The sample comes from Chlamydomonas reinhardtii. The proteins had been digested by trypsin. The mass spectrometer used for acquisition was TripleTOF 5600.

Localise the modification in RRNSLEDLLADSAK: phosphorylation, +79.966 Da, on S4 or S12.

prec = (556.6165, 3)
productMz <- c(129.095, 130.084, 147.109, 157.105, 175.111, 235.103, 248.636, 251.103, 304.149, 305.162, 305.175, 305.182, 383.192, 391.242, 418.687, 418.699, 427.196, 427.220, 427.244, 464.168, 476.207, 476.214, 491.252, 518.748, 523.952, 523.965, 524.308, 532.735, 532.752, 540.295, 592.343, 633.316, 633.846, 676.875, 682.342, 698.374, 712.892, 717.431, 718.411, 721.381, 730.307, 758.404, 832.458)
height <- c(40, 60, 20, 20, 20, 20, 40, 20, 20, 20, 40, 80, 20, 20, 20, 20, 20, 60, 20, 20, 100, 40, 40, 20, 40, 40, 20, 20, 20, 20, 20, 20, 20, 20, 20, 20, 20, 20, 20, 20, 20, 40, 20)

The peptide is RRNS[+79.9663]LEDLLADSAK; the site is S4. ion(s): b6^2+ at 418.687, b7^2+ at 476.207 and y5 at 491.252 | fits: S4 | does not fit: S12.

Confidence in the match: 98%
Labelled peaks: 305.182 y3; 491.252 y5; 427.244 b3; 418.687 b6^2+; 476.207 b7^2+; 532.752 b8^2+; 130.084 y1-NH3; 248.636 b4-H3PO4^2+; 427.220 b7-H3PO4^2+; 540.295 b9-H3PO4^2+; 523.952 precursor-H3PO4^3+